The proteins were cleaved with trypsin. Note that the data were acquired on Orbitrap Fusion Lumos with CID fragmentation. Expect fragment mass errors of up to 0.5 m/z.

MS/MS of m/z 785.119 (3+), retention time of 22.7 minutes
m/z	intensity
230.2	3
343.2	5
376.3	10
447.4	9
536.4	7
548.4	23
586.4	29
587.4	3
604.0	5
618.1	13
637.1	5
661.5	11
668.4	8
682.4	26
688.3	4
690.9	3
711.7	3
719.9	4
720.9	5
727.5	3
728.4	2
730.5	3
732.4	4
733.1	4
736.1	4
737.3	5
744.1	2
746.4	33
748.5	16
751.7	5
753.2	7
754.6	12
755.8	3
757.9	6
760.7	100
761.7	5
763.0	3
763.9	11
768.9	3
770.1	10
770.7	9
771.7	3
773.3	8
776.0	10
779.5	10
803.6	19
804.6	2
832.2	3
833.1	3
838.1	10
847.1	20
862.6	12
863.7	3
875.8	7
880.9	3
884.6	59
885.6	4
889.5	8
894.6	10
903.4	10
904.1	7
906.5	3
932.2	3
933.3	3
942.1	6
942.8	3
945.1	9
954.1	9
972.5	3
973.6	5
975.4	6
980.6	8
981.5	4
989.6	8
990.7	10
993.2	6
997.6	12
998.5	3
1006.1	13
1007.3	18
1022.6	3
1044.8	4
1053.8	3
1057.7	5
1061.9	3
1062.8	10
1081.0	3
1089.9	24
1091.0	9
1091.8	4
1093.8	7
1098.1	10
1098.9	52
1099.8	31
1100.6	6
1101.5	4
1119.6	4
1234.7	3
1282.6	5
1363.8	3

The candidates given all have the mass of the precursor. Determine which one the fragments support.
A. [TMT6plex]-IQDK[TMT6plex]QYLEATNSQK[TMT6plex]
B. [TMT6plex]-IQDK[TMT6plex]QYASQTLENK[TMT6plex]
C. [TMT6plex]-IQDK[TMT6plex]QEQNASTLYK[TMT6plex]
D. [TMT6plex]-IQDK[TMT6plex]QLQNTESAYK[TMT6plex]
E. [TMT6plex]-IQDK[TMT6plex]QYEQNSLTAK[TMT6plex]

E: [TMT6plex]-IQDK[TMT6plex]QYEQNSLTAK[TMT6plex]. In terms of matched b and y ions, the counts are 12 for A, 16 for B, 10 for C, 9 for D and 25 for E.

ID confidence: almost certain, 99%
Peak annotations:
- 343.2: b1
- 376.3: y1
- 447.4: y2
- 536.4: b5++
- 548.4: y3
- 586.4: b3
- 587.4: b3 isotope
- 618.1: b6++
- 661.5: y4
- 682.4: b7++
- 730.5: y5-H2O
- 746.4: b8++
- 748.5: y5
- 779.5: prec-H2O+++
- 803.6: b9++
- 838.1: b10-H2O++
- 847.1: b10++
- 862.6: y6
- 863.7: y6 isotope
- 884.6: y11++
- 894.6: b11-H2O++
- 903.4: b11++
- 942.1: y12++
- 945.1: b12-H2O++
- 954.1: b12++
- 973.6: y7-NH3
- 980.6: b13-H2O++
- 989.6: b13++
- 990.7: y7
- 1006.1: y13++
- 1119.6: y8
- 1234.7: b6
- 1363.8: b7